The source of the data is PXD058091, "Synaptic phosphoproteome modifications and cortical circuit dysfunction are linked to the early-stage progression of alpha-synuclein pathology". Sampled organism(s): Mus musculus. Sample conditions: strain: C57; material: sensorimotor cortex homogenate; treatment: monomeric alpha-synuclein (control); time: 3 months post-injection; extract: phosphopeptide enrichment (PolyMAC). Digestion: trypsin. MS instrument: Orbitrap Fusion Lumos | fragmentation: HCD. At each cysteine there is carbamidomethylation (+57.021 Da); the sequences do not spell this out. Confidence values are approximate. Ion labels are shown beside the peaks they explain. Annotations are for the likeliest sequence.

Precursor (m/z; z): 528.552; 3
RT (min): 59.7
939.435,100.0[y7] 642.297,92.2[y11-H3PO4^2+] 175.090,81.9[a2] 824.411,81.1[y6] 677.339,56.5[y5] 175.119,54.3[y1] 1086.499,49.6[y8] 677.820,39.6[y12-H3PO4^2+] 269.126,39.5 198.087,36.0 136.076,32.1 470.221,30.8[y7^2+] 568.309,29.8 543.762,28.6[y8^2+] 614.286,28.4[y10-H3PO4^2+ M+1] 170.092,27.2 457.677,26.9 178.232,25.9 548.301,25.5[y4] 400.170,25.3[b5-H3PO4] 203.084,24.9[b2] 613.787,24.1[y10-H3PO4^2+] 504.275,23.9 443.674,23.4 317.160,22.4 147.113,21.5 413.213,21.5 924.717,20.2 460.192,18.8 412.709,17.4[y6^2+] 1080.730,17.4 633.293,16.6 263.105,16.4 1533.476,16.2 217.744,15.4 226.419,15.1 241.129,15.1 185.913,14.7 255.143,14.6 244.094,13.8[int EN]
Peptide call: MAGS(+79.97)AFDFENMKR
Estimated confidence: 99%
Calculated mass: 1582.6310 Da | Source protein: Rab GDP dissociation inhibitor alpha (Gdi1, P50396) | Protein positions: 424-436 | Organism: Mus musculus | Measured neutral mass: 1582.634 Da | Stretches of unproven order: M1-A2, G3-A5, N10-K12